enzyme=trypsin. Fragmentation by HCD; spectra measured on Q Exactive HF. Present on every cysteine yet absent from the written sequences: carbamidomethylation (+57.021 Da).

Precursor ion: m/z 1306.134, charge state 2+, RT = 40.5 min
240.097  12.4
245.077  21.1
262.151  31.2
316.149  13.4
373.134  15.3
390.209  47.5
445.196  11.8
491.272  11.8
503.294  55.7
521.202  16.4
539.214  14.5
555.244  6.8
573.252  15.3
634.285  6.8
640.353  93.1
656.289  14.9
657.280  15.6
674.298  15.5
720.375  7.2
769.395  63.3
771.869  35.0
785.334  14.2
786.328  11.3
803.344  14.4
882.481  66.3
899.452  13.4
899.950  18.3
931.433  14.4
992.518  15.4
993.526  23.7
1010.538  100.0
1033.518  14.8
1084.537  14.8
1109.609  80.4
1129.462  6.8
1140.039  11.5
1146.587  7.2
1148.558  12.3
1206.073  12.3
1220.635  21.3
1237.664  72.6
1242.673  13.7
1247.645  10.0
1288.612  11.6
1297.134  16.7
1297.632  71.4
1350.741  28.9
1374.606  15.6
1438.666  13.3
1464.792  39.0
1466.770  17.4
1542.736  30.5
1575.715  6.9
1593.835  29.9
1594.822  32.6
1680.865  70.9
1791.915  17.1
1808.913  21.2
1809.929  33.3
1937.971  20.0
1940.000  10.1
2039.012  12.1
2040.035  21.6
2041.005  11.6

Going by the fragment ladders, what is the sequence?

Precursor (2+) at m/z 1306.134: neutral mass 2610.253 Da.

Series: y; read from: C-terminus; start: water plus a proton (19.018):
y2 262.151: +243.133 = perhaps D + K, or R + S (order unknown)
y3 390.209: +128.058 = Q
y4 503.294: +113.085 = L/I
y5 640.353: +137.059 = H
y6 769.395: +129.042 = E
y7 882.481: +113.086 = L/I
y8 1010.538: +128.057 = Q
y9 1109.609: +99.071 = V
y10 1237.664: +128.055 = Q
y11 1350.741: +113.077 = L/I
y12 1464.792: +114.051 = N
y13 1593.835: +129.043 = E
y14 1680.865: +87.030 = S
y15 1808.913: +128.048 = Q
y16 1937.971: +129.058 = E
y17 2039.012: +101.041 = T
MH+ exceeds the last y ion by 572.25, corresponding to a gap that this step does not resolve

The b ions, taken from the N-terminus, build up from a proton (1.007):
b(n) 316.149: +315.142 = perhaps E + W (order unknown)
b(n) 445.196: +129.047 = E
b(n) 573.252: +128.056 = Q
b(n) 674.298: +101.046 = T
b(n) 803.344: +129.046 = E
b(n) 1374.606: +571.262 = a gap that this step does not resolve

The steps fix [315.142]EQTEQSENLQVQLEHLQ[243.133], where a mass stands for residues that they leave open. L = Leu or Ile.

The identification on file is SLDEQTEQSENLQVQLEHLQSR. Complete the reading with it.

315.142 Da is SLD, whose residues add up to 315.143.
243.133 Da is SR, whose residues add up to 243.133.
The whole peptide comes to 2610.252 Da, against 2610.253 measured.

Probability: 0.99
Explained peaks: 245.077 -> internal DE | 262.151 -> y2 | 316.149 -> b3 | 373.134 -> internal DEQ | 390.209 -> y3 | 445.196 -> b4 | 503.294 -> y4 | 555.244 -> b5-H2O | 573.252 -> b5 | 640.353 -> y5 | 656.289 -> b6-H2O | 674.298 -> b6 | 769.395 -> y6 | 785.334 -> b7-H2O | 803.344 -> b7 | 882.481 -> y7 | 992.518 -> y8-H2O | 1010.538 -> y8 | 1109.609 -> y9 | 1129.462 -> b10-H2O | 1140.039 -> y19-NH3^2+ | 1148.558 -> y19^2+ | 1206.073 -> y20^2+ | 1220.635 -> y10-NH3 | 1237.664 -> y10 | 1297.134 -> prec-H2O^2+ | 1297.632 -> prec-NH3^2+ | 1350.741 -> y11 | 1374.606 -> b12 | 1464.792 -> y12 | 1593.835 -> y13 | 1680.865 -> y14 | 1808.913 -> y15 | 1809.929 -> y15 13C | 1937.971 -> y16 | 2039.012 -> y17